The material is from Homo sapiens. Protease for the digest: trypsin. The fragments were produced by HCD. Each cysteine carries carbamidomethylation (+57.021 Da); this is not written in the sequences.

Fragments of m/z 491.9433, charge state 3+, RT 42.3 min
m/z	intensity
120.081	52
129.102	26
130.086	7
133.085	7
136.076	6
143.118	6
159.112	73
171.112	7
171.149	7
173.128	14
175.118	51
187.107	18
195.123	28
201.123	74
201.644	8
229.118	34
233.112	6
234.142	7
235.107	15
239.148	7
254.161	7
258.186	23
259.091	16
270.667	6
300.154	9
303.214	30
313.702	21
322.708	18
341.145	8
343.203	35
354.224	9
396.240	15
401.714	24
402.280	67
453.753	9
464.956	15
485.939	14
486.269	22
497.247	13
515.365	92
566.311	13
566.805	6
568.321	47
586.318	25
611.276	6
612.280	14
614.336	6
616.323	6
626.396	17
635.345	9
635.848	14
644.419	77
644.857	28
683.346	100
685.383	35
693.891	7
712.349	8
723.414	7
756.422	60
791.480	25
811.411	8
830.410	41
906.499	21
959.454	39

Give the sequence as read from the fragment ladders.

In neutral form, the 3+ precursor at m/z 491.9433 has a mass of 1472.808 Da.

y series, reading in from the C-terminus, initial value water plus a proton (19.018):
y1 175.118: +156.100 = R
y2 303.214: +128.096 = K
y3 402.280: +99.066 = V
y4 515.365: +113.085 = L/I
y6 791.480: +276.115 = maybe E + F; order not shown
y7 906.499: +115.019 = tentatively D
From the final y ion to the full peptide (MH+): 567.32 = an open gap

b series, N-terminal end first, starting from the mass of a proton (1.007):
b2 187.107: +186.100 = maybe S + V; order not shown
b3 343.203: +156.096 = R
b5 568.321: +225.118 = maybe P + Q; order not shown
b6 683.346: +115.025 = tentatively D
b7 830.410: +147.064 = F
b8 959.454: +129.044 = E

These steps get as far as <gap 186.100>R<gap 225.118><gap 115.025>FELVKR, leaving the gaps open. I and L are not distinguished.

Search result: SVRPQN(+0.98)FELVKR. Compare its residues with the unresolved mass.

- SV: calculated 186.100, observed 186.100
- PQ: calculated 225.111, observed 225.118
- N(+0.98): calculated 115.027, observed 115.025
Whole peptide: calculated 1472.810 Da, measured 1472.808.

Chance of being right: 0.99
Marked peaks: [(120.081, "imm. F"), (159.112, "a2"), (175.118, "y1"), (187.107, "b2"), (201.644, "y3 2+"), (254.161, "internal RP"), (258.186, "y4 2+"), (303.214, "y2"), (313.702, "y5-H2O 2+"), (322.708, "y5 2+"), (341.145, "internal PQN(+0.98)"), (343.203, "b3"), (396.240, "y6 2+"), (402.280, "y3"), (453.753, "y7 2+"), (485.939, "precursor-H2O 3+"), (486.269, "precursor-NH3 3+"), (497.247, "internal RPQN(+0.98)"), (515.365, "y4"), (566.311, "y9 2+"), (568.321, "b5"), (586.318, "b10 2+"), (626.396, "y5-H2O"), (635.345, "y10-H2O 2+"), (635.848, "y10-NH3 2+"), (683.346, "b6"), (685.383, "y11-NH3 2+"), (693.891, "y11 2+"), (791.480, "y6"), (830.410, "b7"), (906.499, "y7"), (959.454, "b8")]